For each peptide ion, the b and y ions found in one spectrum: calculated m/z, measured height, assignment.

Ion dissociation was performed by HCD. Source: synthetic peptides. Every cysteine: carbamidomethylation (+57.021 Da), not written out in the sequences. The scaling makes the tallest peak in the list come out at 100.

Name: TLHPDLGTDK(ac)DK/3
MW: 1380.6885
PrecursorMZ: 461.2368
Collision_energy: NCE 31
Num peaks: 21
147.113 18 y1
215.139 10 b2
262.140 35 y2
274.140 4 y4²⁺
282.642 29 b5²⁺
324.664 13 y5²⁺
339.184 2 b6²⁺
352.198 95 b3
367.695 2 b7²⁺
432.245 67 y3
515.756 4 y9²⁺
547.272 100 y4
564.278 85 b5
584.286 4 y10²⁺
648.320 47 y5
677.362 14 b6
705.341 48 y6
734.383 24 b7
818.425 8 y7
933.452 5 y8
1030.505 9 y9

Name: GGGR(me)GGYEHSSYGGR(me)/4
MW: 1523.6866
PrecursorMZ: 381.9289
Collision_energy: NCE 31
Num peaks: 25
115.050 16 b2
152.092 4 y3²⁺
171.598 2 b4²⁺
189.135 18 y1
200.109 2 b5²⁺
233.624 2 y4²⁺
246.156 20 y2
303.178 100 y3
342.188 5 b4
389.186 16 y7²⁺
399.210 6 b5
443.202 13 b9²⁺
451.881 2 y12³⁺
453.707 2 y8²⁺
456.231 3 b6
466.241 35 y4
470.888 17 y13³⁺
486.718 9 b10²⁺
489.896 16 y14³⁺
530.234 3 b11²⁺
553.273 52 y5
619.295 4 b7
640.305 79 y6
748.337 11 b8
777.364 6 y7

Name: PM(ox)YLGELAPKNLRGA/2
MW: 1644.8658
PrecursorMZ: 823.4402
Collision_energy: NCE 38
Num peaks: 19
245.095 100 b2
303.178 6 y3
378.230 3 y7²⁺
408.159 42 b3
416.262 5 y4
521.243 4 b4
530.305 7 y5
563.322 2 y11²⁺
619.864 3 y12²⁺
658.399 5 y6
701.396 2 y13²⁺
707.307 3 b6
755.452 70 y7
826.489 47 y8
939.573 37 y9
1068.616 14 y10
1125.637 86 y11
1238.722 33 y12
1401.785 31 y13

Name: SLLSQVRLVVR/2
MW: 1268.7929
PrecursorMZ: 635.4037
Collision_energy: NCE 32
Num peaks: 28
175.119 100 y1
201.123 65 b2
274.187 8 y2
314.207 16 b3
321.724 1 y5²⁺
371.258 2 y6²⁺
373.256 7 y3
392.737 2 b7²⁺
401.239 6 b4
435.288 5 y7²⁺
449.279 4 b8²⁺
478.804 7 y8²⁺
486.340 13 y4
498.814 2 b9²⁺
529.298 2 b5
535.346 12 y9²⁺
548.348 1 b10²⁺
591.888 3 y10²⁺
628.366 3 b6
642.441 2 y5
741.509 1 y6
784.468 8 b7
869.568 3 y7
897.552 7 b8
956.600 4 y8
996.620 15 b9
1069.684 2 y9
1095.688 41 b10

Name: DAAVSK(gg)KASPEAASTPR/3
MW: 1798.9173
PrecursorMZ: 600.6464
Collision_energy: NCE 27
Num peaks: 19
187.071 34 b2
258.108 71 b3
272.172 7 y2
357.177 18 b4
414.714 100 y8²⁺
458.230 10 y9²⁺
460.251 17 y4
486.759 11 b9²⁺
531.289 40 y5
602.326 49 y6
678.865 22 y12²⁺
722.381 91 y13²⁺
731.368 21 y7
771.915 57 y14²⁺
807.434 43 y15²⁺
828.421 67 y8
885.479 16 b8
915.453 17 y9
972.511 36 b9

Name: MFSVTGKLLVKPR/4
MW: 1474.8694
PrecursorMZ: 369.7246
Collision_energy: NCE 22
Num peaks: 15
272.172 10 y2
279.116 3 b2
337.894 3 y9³⁺
370.917 7 y10³⁺
399.927 28 y11³⁺
400.267 23 y3
427.303 2 y7²⁺
448.950 100 y12³⁺
455.813 13 y8²⁺
499.335 5 y4
506.337 52 y9²⁺
555.872 29 y10²⁺
599.388 30 y11²⁺
612.419 5 y5
725.503 2 y6

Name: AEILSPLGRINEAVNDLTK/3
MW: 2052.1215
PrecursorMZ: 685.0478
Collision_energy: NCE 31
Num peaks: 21
147.113 8 y1
201.087 59 b2
248.160 12 y2
314.171 42 b3
361.245 8 y3
427.255 5 b4
469.277 2 b9²⁺
476.271 3 y4
514.287 11 b5
590.314 14 y5
665.360 7 y12²⁺
689.383 5 y6
721.902 5 y13²⁺
760.420 4 y7
770.428 89 y14²⁺
813.944 100 y15²⁺
870.486 64 y16²⁺
889.463 2 y8
927.028 20 y17²⁺
1003.505 2 y9
1293.716 2 b12

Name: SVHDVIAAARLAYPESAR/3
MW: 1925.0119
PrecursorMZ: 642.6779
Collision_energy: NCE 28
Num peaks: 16
175.119 6 y1
187.108 4 b2
324.167 20 b3
333.188 4 y3
439.194 16 b4
538.262 12 b5
559.283 6 y5
602.825 10 y11²⁺
638.344 22 y12²⁺
651.346 4 b6
694.886 41 y13²⁺
722.347 4 y6
744.420 51 y14²⁺
801.934 100 y15²⁺
870.463 39 y16²⁺
906.468 4 y8

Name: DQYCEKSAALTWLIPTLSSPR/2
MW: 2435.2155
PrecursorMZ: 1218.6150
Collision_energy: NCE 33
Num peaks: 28
175.119 2 y1
244.093 26 b2
272.172 5 y2
359.204 5 y3
407.156 13 b3
446.236 7 y4
559.320 3 y5
567.187 5 b4
660.367 3 y6
696.229 7 b5
757.420 100 y7
824.324 3 b6
870.504 24 y8
871.004 5 y16²⁺
911.356 9 b7
982.393 5 b8
983.588 17 y9
1015.541 3 y18²⁺
1053.431 5 b9
1097.072 2 y19²⁺
1161.102 3 y20²⁺
1166.515 3 b10
1169.668 16 y10
1270.715 21 y11
1383.799 10 y12
1454.837 8 y13
1525.874 5 y14
1612.906 3 y15

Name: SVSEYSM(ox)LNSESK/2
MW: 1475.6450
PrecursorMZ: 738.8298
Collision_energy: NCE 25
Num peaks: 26
147.113 5 y1
187.108 57 b2
234.145 20 y2
274.140 19 b3
363.187 7 y3
403.182 16 b4
450.219 20 y4
456.211 2 y8²⁺
537.742 36 y9²⁺
564.262 31 y5
566.246 8 b5
602.264 5 y10²⁺
645.780 75 y11²⁺
653.278 3 b6
677.346 25 y6
695.314 3 y12²⁺
800.313 3 b7
824.382 23 y7
911.414 99 y8
913.397 4 b8
1027.440 4 b9
1074.477 83 y9
1114.472 2 b10
1203.520 26 y10
1243.515 2 b11
1290.552 100 y11

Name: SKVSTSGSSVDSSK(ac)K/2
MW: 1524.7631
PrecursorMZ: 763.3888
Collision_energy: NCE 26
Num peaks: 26
147.113 7 y1
216.134 54 b2
315.203 46 b3
317.218 7 y2
402.235 18 b4
404.250 3 y3
491.282 35 y4
503.282 14 b5
590.314 13 b6
606.309 15 y5
647.336 4 b7
705.378 3 y6
719.873 9 y14²⁺
734.368 4 b8
792.410 12 y7
879.442 13 y8
920.468 3 b10
936.463 37 y9
1023.495 45 y10
1035.495 27 b11
1122.527 3 b12
1124.543 33 y11
1209.559 3 b13
1211.575 100 y12
1310.643 63 y13
1379.665 10 b14

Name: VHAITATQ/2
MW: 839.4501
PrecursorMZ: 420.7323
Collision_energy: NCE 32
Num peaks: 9
147.076 100 y1
237.135 45 b2
248.124 21 y2
261.655 1 b5²⁺
308.172 54 b3
421.256 12 b4
522.303 10 b5
593.341 11 b6
694.388 2 b7

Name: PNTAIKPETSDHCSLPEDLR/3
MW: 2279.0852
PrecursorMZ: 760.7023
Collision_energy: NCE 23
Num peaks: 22
212.103 13 b2
288.203 100 y2
313.151 11 b3
384.188 16 b4
497.272 11 b5
563.769 11 y9²⁺
625.367 5 b6
629.325 24 y5
646.318 16 b12²⁺
715.322 11 y12²⁺
726.333 13 b13²⁺
769.849 3 b14²⁺
826.391 21 b15²⁺
828.370 32 y14²⁺
851.462 3 b8
892.418 18 y15²⁺
948.960 13 y16²⁺
984.478 11 y17²⁺
989.472 13 y8
996.952 84 b18²⁺
1035.002 18 y18²⁺
1154.569 11 b11

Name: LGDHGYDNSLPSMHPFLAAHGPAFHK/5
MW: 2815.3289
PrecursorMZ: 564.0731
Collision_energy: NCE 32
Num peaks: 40
147.113 17 y1
171.113 2 b2
284.172 15 y2
300.169 1 y5²⁺
328.679 4 y6²⁺
379.659 6 b7²⁺
397.209 19 y7²⁺
423.199 6 b4
431.240 5 y3
431.568 7 y12³⁺
432.727 8 y8²⁺
436.680 8 b8²⁺
468.246 4 y9²⁺
477.254 7 y13³⁺
480.196 17 b9²⁺
502.277 2 y4
520.935 3 y14³⁺
524.788 8 y10²⁺
549.945 9 y15³⁺
582.296 100 y16³⁺
598.322 6 y11²⁺
599.330 18 y5
619.991 3 y17³⁺
643.283 8 b6
646.849 50 y12²⁺
656.352 37 y6
715.378 11 y13²⁺
758.310 15 b7
780.898 4 y14²⁺
793.410 12 y7
824.414 9 y15²⁺
864.448 7 y8
872.353 16 b8
872.941 9 y16²⁺
935.485 6 y9
959.385 41 b9
1048.569 3 y10
1072.469 2 b10
1195.637 2 y11
1292.690 7 y12